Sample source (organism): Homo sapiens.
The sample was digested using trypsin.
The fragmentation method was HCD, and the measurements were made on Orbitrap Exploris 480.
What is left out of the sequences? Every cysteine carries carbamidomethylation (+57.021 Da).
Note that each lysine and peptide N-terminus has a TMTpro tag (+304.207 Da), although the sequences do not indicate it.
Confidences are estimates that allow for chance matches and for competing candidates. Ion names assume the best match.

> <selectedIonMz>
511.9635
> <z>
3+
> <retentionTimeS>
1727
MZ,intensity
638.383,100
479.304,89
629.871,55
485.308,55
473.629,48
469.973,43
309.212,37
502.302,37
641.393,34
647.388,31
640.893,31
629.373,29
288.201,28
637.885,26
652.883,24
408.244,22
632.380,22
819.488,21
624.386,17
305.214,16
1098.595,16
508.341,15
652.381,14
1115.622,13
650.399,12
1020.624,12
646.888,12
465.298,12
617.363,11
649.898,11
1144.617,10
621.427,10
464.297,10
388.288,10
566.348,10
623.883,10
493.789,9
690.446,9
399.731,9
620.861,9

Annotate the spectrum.
mz,ion
508.341,y2 +GK
621.427,y3 +L
309.212,b2^2 +RR
690.446,y4-H3PO4
819.488,y5-H3PO4
408.244,b4-H3PO4^2
479.304,p-H3PO4^3
305.214,cleaved tag

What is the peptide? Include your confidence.
RRES(+79.97)LGK (near certain)

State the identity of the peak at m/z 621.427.
Assignment for m/z 621.427: y3, i.e. the last 3 residues (LGK), charge 1+.

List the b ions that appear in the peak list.
b2.

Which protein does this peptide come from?
GTP-binding protein RAD (RRAD, P55042), residues 270 to 276.